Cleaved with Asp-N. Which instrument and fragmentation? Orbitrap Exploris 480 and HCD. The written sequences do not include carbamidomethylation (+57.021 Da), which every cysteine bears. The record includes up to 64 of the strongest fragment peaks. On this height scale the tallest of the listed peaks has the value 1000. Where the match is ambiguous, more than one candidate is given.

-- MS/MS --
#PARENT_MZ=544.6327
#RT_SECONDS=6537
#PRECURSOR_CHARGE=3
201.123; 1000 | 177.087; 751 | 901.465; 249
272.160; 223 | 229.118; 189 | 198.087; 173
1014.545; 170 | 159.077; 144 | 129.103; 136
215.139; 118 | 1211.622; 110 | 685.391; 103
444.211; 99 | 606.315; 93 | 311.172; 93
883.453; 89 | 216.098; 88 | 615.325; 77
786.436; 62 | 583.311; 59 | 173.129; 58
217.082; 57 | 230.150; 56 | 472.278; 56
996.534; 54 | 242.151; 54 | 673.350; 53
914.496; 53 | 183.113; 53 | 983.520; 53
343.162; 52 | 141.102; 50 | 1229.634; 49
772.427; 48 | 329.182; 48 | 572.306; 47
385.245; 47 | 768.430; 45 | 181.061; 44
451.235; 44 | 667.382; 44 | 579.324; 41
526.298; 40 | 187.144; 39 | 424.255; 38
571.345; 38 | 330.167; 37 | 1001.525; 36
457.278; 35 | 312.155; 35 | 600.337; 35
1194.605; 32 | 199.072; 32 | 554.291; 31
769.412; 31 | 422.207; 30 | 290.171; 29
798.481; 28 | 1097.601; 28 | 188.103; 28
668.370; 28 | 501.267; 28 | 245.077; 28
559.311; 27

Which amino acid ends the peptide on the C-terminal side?
G = glycine.

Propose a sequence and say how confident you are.
1) DLNTKISEIQSILTG - 0.99

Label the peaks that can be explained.
y2 at 177.087; y3 at 290.171; b2 at 229.118; b3 at 343.162; b4 at 444.211; b5 at 572.306; b6 at 685.391; b7 at 772.427; b8 at 901.465; b8²⁺ at 451.235; b9 at 1014.545; b11 at 1229.634; b11²⁺ at 615.325; y2-H2O at 159.077; y3-H2O at 272.160; y4-H2O at 385.245; y5-H2O at 472.278; y6-H2O at 600.337; b5-H2O at 554.291; b6-H2O at 667.382; b6-NH3 at 668.370; b8-H2O at 883.453; b9-H2O at 996.534; b11-H2O at 1211.622; b11-H2O²⁺ at 606.315; a2 at 201.123; internal-LT-CO at 187.144; internal-NT-CO at 188.103; internal-NT-H2O at 198.087; internal-SE-H2O at 199.072; internal-LT at 215.139; internal-NT at 216.098; internal-SE at 217.082; internal-TK at 230.150; internal-IQ at 242.151; internal-LNT-H2O at 311.172; internal-ISE-H2O at 312.155; internal-LNT at 329.182; internal-ISE at 330.167; internal-LNTK at 457.278

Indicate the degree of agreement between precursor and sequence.
The calculated m/z is 544.6332, so the error is -0.9 ppm.